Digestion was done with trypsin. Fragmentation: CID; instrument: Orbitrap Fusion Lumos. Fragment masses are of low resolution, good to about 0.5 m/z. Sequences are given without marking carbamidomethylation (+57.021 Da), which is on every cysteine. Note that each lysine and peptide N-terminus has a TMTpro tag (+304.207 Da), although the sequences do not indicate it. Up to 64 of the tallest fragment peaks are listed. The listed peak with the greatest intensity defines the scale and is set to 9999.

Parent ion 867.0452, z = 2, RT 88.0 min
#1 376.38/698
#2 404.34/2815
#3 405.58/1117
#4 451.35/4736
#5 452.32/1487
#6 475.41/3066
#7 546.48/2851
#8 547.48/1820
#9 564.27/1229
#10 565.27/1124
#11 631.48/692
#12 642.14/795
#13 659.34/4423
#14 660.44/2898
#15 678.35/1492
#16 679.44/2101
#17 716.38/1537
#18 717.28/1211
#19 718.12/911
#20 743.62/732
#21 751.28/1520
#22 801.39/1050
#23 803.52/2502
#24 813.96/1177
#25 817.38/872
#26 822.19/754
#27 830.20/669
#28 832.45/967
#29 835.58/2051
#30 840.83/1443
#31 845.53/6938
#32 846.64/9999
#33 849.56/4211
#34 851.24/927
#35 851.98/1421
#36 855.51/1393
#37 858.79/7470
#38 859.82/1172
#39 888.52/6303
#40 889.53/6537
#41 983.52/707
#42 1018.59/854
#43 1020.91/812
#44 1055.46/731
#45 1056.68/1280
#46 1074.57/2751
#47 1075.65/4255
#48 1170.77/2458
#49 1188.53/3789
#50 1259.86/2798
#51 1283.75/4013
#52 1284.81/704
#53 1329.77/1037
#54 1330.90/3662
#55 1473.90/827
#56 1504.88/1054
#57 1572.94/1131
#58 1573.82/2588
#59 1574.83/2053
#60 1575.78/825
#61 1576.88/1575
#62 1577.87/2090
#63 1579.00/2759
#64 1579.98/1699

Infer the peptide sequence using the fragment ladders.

The precursor at m/z 867.0452, charge 2+, has a neutral mass of 1732.076 Da.

With water plus a proton (19.018) as the starting point, the y ladder from the C-terminus reads:
y1 451.35: +432.33 = K(+304.21)
y2 564.27: +112.92 = L/I
y3 678.35: +114.08 = N
y5 888.52: +210.17 = maybe L/I + P; order not shown
y? 1074.57: +186.05 = maybe W, or A + D, or E + G, or S + V; order not shown
y? 1329.77: +255.20 = maybe R + V; order not shown
Intact peptide (MH+) less the final y ion: 403.31 = V with the terminal +304.21

From the N-terminus, the b series, with one proton (1.007) as its origin:
b1 404.34: +403.33 = V with the terminal +304.21
b2 475.41: +71.07 = A
b3 546.48: +71.07 = A
b4 659.34: +112.86 = L/I
b5 716.38: +57.04 = G
b6 845.53: +129.15 = E
b8 1055.46: +209.93 = maybe L/I + P; order not shown
The whole peptide (MH+ - H2O) lies 659.61 above the last b ion, matching a gap, not read here

Partial sequence: VAALGE<gap 209.93>NLK. Mass does not tell L from I, so L stands for either.

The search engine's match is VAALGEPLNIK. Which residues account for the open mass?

PL weighs 210.137, for the gap of 209.93.
Peptide mass: 1732.074 Da (calculated).

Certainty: almost certain, 99%
Identified fragments: 376.38 is a1, 404.34 is b1, 451.35 is y1, 452.32 is y1 isotope, 475.41 is b2, 546.48 is b3, 564.27 is y2, 631.48 is a4, 659.34 is b4, 678.35 is y3, 716.38 is b5, 845.53 is b6, 888.52 is y5, 1055.46 is b8, 1056.68 is y7-H2O, 1074.57 is y7, 1170.77 is y8-NH3, 1329.77 is y10